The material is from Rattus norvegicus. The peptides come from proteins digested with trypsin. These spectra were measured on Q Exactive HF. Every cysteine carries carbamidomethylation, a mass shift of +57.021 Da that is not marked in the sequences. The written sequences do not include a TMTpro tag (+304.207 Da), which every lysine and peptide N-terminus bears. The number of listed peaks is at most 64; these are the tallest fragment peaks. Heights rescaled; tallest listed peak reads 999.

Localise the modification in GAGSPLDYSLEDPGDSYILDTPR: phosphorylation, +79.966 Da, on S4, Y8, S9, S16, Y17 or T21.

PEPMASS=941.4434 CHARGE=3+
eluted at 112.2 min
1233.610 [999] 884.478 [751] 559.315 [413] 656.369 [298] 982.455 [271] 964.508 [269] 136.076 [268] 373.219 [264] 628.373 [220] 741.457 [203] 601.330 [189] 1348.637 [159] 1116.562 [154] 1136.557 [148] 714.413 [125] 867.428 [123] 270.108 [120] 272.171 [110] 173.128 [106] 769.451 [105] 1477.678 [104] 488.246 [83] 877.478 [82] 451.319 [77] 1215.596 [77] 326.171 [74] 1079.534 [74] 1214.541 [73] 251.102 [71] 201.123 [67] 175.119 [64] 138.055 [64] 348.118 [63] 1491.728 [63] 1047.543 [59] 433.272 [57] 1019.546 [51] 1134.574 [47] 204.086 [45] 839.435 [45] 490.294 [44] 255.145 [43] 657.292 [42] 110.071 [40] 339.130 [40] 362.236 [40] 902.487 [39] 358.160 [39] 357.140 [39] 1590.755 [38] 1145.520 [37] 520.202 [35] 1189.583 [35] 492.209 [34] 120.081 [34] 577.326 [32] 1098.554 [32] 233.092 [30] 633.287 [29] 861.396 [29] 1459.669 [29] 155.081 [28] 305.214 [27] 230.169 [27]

b4 at 657.292, b6 at 867.428 and b7 at 982.455 can be matched with the modification on S4, but not with it on Y8. b4 at 657.292, b6 at 867.428 and b7 at 982.455 will fit S4 but will not fit S9. Ion(s) y8 at 964.508, b7 at 982.455 and y11 at 1233.610: match for S4, no match for S16. The peptide is GAGS(ph)PLDYSLEDPGDSYILDTPR, with the modification on S4.

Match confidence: 0.99
Matched peaks:
- y1 +R, 175.119
- y2 +P, 272.171
- y3 +T, 373.219
- y4 +D, 488.246
- y5 +L, 601.330
- y6 +I, 714.413
- y7 +Y, 877.478
- y8 +S, 964.508
- y9 +D, 1079.534
- y10 +G, 1136.557
- y11 +P, 1233.610
- y12 +D, 1348.637
- y13 +E, 1477.678
- y14 +L, 1590.755
- b1 +G, 362.236
- b2 +A, 433.272
- b3 +G, 490.294
- b4 +S(ph), 657.292
- b6 +PL, 867.428
- b7 +D, 982.455
- b8 +Y, 1145.520
- y2-NH3, 255.145
- y11-H2O, 1215.596
- y13-H2O, 1459.669
- b4-H3PO4, 559.315
- b5-H3PO4, 656.369
- b6-H3PO4, 769.451
- b7-H3PO4, 884.478
- b8-H3PO4, 1047.543
- b9-H3PO4, 1134.574
- b9-H2O, 1214.541
- b12-H3PO4, 1491.728
- a6, 839.435
- int. PG, 155.081
- int. SL-CO, 173.128
- int. SL, 201.123
- int. YS-H2O, 233.092
- int. YS, 251.102
- int. DPG, 270.108
- int. PLD, 326.171
- int. PGDS, 357.140
- int. LED, 358.160
- int. PGDSY, 520.202
- int. PGDSYI, 633.287
- immonium Y, 136.076
- intact tag, 305.214